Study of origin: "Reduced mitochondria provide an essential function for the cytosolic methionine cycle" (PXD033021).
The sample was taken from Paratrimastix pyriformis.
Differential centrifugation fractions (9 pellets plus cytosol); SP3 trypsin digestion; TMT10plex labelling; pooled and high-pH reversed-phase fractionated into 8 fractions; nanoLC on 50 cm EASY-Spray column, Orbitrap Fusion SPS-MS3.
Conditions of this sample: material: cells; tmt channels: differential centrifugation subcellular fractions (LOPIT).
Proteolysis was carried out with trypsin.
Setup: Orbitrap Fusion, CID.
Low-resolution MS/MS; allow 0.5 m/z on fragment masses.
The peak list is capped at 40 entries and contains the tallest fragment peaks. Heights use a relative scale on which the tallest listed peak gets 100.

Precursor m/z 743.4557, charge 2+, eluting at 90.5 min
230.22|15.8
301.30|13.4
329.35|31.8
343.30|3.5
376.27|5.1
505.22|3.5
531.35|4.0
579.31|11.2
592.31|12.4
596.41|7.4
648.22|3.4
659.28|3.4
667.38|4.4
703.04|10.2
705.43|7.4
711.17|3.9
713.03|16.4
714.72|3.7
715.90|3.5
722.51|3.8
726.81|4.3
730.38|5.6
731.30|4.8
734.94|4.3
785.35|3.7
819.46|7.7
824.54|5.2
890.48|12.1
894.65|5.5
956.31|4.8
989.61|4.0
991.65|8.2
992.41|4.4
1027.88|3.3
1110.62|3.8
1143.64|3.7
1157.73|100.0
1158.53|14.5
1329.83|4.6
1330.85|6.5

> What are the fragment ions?
376.27 -> y1, 505.22 -> y2, 592.31 -> y3, 705.43 -> y4, 819.46 -> y5, 890.48 -> y6, 989.61 -> y7, 1157.73 -> y9, 579.31 -> y9^2, 329.35 -> b1, 596.41 -> b4, 667.38 -> b5, 894.65 -> b7, 1110.62 -> b9, 301.30 -> a1, 1158.53 -> y9+i

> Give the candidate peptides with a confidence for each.
- [+229.1629]-VPAVANISEK[+229.1629]: confident

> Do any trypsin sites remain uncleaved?
No.

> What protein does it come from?
Serine hydroxymethyltransferase (PAPYR_5925, A0ABQ8UKY6), residues 171 to 180.

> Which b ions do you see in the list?
b1, b4, b5, b7 and b9.

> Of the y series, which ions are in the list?
y1, y2, y3, y4, y5, y6, y7 and y9.